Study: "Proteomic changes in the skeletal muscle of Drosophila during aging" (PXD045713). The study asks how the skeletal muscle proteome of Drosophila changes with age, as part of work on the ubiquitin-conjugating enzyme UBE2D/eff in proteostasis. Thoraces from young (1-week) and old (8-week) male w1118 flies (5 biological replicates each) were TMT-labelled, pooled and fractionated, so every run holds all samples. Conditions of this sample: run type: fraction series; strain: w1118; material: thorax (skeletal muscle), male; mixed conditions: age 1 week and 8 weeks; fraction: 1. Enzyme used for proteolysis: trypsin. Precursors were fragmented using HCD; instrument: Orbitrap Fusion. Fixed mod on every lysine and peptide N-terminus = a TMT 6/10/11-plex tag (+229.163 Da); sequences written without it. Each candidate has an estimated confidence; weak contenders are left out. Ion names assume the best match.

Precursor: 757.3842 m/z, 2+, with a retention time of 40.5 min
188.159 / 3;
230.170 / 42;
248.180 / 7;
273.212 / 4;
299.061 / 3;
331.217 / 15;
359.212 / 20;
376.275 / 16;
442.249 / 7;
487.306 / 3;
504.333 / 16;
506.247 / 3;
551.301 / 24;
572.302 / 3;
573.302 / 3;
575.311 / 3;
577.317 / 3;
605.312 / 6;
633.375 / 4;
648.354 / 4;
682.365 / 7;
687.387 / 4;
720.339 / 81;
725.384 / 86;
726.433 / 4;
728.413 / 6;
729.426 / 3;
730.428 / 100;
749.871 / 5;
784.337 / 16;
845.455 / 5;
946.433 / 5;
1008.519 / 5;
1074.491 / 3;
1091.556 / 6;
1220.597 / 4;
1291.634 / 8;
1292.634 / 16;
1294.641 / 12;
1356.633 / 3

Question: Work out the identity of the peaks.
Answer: 230.170 = tag ion, 331.217 = a1, 359.212 = b1, 376.275 = y1, 442.249 = b2-CH4SO, 487.306 = y2-NH3, 504.333 = y2, 506.247 = b2, 605.312 = b3-CH4SO, 633.375 = y3, 720.339 = b4-CH4SO, 725.384 = parent-CH4SO^2, 730.428 = y4, 784.337 = b4, 845.455 = y5, 946.433 = b6-CH4SO, 1008.519 = y6, 1074.491 = b7-CH4SO, 1091.556 = y7-CH4SO

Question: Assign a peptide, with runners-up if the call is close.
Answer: EM[+15.9949]YDPEQK
Match probability: 0.99
Could also be: none close

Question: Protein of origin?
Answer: RE10908p (Dmel\CG8613, Q5BIA9), residues 559 to 566 (not unique: other genes encoding it, 1).